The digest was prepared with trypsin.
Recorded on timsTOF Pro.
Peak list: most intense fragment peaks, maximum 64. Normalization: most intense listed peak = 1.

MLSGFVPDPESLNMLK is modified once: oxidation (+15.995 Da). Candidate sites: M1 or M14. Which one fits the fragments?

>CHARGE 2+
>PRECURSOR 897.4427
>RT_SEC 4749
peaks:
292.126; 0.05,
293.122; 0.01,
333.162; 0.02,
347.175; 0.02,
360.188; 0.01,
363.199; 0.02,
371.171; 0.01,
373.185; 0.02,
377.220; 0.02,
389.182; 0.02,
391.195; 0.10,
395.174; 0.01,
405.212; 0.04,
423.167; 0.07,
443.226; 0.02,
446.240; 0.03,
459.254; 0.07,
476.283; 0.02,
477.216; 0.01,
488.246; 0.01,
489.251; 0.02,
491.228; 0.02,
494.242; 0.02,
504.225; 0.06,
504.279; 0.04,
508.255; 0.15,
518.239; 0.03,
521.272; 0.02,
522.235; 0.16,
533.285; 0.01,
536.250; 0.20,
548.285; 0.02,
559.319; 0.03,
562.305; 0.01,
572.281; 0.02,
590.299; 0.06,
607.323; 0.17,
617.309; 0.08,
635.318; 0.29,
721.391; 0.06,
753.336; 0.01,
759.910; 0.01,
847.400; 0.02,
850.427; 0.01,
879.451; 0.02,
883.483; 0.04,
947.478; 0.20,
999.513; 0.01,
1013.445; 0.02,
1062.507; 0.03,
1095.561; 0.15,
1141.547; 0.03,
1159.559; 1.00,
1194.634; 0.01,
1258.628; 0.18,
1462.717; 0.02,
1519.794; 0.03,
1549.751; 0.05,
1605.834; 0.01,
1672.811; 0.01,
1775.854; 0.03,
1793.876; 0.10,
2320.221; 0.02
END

The answer is M14, corresponding to MLSGFVPDPESLNM(+15.99)LK. Compatible with b5 at 536.250, b6 at 635.318 and y10 at 1159.559: M14. Not compatible: M1.

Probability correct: 99%
Peak assignments:
internal SGF 292.126
b4-H2O 371.171
b4 389.182
internal SGFV 391.195
internal LSGF 405.212
a5 508.255
b5-H2O 518.239
y4 521.272
b5 536.250
a6 607.323
b6-H2O 617.309
b6 635.318
y6 721.391
b8 847.400
y7 850.427
y8-CH4SO 883.483
y8 947.478
y9 1062.507
y10-CH4SO 1095.561
y10-H2O 1141.547
y10 1159.559
y11-CH4SO 1194.634
y11 1258.628
y13 1462.717
y14 1549.751
p 1793.876